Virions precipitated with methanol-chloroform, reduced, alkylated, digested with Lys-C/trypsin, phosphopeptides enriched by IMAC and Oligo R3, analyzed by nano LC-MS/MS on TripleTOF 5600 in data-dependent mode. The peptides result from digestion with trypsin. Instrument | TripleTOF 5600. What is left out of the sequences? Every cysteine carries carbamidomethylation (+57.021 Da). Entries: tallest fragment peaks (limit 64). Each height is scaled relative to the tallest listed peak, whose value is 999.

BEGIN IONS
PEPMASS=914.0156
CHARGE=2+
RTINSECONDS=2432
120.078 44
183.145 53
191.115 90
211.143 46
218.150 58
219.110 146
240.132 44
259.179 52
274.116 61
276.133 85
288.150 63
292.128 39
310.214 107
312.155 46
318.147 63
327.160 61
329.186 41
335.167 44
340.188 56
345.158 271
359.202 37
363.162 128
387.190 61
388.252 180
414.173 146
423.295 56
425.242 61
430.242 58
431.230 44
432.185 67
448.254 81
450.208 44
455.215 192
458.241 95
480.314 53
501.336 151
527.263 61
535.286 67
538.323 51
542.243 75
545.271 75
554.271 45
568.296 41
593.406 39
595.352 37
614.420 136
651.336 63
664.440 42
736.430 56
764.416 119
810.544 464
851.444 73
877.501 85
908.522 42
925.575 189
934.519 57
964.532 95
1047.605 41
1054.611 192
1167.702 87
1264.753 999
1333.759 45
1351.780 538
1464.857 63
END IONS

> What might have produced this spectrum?
AFGSISPLEDPVLIGLAK
Conf.: 99%

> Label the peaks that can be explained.
120.078 -> F immonium | 191.115 -> a2 | 211.143 -> int(PL) | 218.150 -> y2 | 219.110 -> b2 | 274.116 -> int(FGS-H2O) | 276.133 -> b3 | 292.128 -> int(FGS) | 310.214 -> int(PVL) | 312.155 -> int(DPV) | 335.167 -> a4 | 340.188 -> int(PLE) | 345.158 -> b4-H2O | 363.162 -> b4 | 388.252 -> y4 | 423.295 -> int(PVLI) | 455.215 -> int(PLED) | 458.241 -> b5-H2O | 480.314 -> int(PVLIG) | 501.336 -> y5 | 545.271 -> b6-H2O | 614.420 -> y6 | 651.336 -> int(PLEDPV) | 810.544 -> y8 | 925.575 -> y9 | 1054.611 -> y10 | 1167.702 -> y11 | 1264.753 -> y12 | 1333.759 -> y13-H2O | 1351.780 -> y13 | 1464.857 -> y14

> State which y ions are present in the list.
y2, y4, y5, y6, y8, y9, y10, y11, y12, y13 and y14.

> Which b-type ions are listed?
b2, b3 and b4.